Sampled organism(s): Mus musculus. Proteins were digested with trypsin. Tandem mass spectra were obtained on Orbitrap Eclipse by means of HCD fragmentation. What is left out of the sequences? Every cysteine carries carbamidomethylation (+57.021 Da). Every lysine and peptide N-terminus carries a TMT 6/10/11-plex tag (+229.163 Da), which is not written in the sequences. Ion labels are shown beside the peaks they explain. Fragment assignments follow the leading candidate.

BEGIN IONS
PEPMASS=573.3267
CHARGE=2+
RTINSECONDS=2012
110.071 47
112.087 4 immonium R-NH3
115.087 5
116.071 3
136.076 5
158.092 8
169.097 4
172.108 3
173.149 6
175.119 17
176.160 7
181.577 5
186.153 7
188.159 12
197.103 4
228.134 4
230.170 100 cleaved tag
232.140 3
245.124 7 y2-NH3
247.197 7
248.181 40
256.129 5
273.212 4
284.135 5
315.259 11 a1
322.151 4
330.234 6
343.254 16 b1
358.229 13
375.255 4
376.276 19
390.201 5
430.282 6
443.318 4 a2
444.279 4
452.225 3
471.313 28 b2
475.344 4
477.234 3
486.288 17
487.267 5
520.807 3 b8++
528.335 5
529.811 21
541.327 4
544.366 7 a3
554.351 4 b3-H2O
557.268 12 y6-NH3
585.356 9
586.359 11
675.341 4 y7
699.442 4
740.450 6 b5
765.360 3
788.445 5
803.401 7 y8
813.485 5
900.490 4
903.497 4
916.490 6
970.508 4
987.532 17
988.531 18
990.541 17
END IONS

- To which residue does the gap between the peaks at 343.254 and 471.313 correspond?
  Subtraction gives 128.059, which matches the residue mass of glutamine (Q) (128.059).

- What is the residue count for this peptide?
  Length: 9 residues.

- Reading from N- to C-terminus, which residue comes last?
  Serine (S)

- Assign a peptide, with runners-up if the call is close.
  LQTPASGRS 99%

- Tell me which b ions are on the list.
  b1, b2, b5 and b8.